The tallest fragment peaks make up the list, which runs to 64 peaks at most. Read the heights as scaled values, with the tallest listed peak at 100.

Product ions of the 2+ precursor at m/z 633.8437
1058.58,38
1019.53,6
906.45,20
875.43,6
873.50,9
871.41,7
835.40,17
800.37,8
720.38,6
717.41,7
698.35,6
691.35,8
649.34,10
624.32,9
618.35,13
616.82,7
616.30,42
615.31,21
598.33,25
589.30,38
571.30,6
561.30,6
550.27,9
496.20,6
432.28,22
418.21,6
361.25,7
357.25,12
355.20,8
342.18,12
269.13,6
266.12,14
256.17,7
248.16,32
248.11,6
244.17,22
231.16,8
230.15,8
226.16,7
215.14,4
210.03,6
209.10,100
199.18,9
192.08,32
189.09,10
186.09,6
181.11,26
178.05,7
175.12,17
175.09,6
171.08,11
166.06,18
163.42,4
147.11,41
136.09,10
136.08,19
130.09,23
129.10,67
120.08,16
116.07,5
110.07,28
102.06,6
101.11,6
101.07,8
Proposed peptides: {"AHGQK(fo)VADALTK": "probable"}
Mods: formylation on K5 | Chemical formula: C54H91N17O18 | Theoretical neutral mass: 1265.6728 Da | Backbone bonds with an ion: 11 of 11 | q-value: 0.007 | Precursor neutral mass: 1265.673 Da
Fragment ions: 101.07: Q immonium, 101.11: K immonium, 110.07: H immonium, 129.10: y1-H2O, 130.09: y1-NH3, 147.11: y1, 181.11: a2, 186.09: internal GQ, 209.10: b2, 215.14: internal LT, 230.15: y2-H2O, 248.16: y2, 256.17: internal K(fo)V, 266.12: b3, 342.18: internal GQK(fo), 361.25: y3, 418.21: b8 2+, 432.28: y4, 550.27: b5, 598.33: y11 2+, 618.35: y6, 649.34: b6, 717.41: y7, 720.38: b7, 835.40: b8, 873.50: y8, 906.45: b9, 1019.53: b10, 1058.58: y10

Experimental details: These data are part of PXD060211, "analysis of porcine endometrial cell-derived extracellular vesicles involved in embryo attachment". The biological source of the sample is Sus scrofa domesticus. The sample: strain: primary endometrial cells; material: extracellular vesicles from cell culture medium; medium: DMEM without fetal bovine serum. For digestion, trypsin was used. Recorded on Q Exactive.